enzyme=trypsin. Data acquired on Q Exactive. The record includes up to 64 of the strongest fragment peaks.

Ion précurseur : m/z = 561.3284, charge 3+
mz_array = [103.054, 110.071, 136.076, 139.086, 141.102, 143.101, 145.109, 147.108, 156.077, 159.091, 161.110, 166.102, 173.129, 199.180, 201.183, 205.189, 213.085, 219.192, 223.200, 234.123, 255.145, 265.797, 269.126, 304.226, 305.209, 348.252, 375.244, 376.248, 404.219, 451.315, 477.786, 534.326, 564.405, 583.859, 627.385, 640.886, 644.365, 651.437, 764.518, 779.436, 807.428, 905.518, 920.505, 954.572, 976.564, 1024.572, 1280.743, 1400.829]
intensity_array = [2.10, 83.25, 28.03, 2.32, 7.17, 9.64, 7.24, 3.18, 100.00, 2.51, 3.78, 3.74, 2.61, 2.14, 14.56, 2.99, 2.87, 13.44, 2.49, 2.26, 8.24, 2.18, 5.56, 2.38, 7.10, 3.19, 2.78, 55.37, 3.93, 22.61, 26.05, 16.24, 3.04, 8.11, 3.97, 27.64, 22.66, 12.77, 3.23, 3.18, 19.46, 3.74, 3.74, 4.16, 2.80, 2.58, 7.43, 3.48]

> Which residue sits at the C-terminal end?
H, that is, histidine.

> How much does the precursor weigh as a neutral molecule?
Subtract 1.00728 from the m/z and multiply the result by 3: 1680.963 Da.

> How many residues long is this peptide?
Residue count: 12.

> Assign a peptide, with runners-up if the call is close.
* [+304.2054]-APIRPDIVNFVH (99%)

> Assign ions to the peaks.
{"y1": 156.077, "imm. H": 110.071, "b1": 376.248, "b9++": 640.886, "b6++": 477.786, "b7++": 534.326, "y2": 255.145, "b8++": 583.859, "b9": 1280.743, "b6": 954.572, "a1": 348.252, "internal PD": 213.085}

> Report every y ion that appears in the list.
y1 and y2.

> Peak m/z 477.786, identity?
That's b6++ at m/z 477.786, in other words the first 6 residues (APIRPD), charge 2+.

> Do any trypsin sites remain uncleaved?
None.

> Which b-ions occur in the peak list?
b1, b6, b7, b8 and b9.